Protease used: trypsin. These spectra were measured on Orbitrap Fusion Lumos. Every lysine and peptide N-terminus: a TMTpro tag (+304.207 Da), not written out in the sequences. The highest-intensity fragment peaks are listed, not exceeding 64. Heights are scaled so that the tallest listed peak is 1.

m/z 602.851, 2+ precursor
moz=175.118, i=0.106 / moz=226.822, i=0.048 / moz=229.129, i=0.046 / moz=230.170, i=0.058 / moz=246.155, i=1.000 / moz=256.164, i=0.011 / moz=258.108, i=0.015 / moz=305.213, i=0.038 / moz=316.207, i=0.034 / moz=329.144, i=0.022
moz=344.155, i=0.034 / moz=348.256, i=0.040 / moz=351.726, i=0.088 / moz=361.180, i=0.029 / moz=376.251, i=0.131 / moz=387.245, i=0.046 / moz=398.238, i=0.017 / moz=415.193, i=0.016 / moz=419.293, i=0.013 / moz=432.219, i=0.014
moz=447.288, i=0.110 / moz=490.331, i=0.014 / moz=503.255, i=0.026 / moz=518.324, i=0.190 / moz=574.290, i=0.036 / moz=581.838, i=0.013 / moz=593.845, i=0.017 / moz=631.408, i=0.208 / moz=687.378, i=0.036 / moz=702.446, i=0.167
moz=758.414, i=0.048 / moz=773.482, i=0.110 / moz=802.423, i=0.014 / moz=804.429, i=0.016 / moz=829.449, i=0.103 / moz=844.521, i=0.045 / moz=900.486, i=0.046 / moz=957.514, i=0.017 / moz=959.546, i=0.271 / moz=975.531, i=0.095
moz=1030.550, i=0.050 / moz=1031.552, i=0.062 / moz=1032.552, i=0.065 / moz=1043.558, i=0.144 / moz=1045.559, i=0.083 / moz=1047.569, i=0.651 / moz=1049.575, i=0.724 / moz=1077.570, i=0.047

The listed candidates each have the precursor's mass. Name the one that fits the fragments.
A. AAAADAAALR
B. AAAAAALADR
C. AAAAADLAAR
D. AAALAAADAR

(D)

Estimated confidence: 0.99
Fragment assignments: 246.16 (y2); 959.55 (b8); 631.41 (b4); 518.32 (b3); 702.45 (b5); 376.25 (b1); 447.29 (b2); 773.48 (b6); 175.12 (y1); 829.45 (y9); 758.41 (y8); 229.13 (y2-NH3); 844.52 (b7); 348.26 (a1); 305.21 (tag ion); 574.29 (y6); 687.38 (y7); 344.16 (y3-NH3); 361.18 (y3); 503.26 (y5); 329.14 (AAAD internal); 593.85 (precursor-H2O^2); 415.19 (y4-NH3); 258.11 (AAD internal); 432.22 (y4); 490.33 (a3); 419.29 (a2); 256.16 (AAL internal)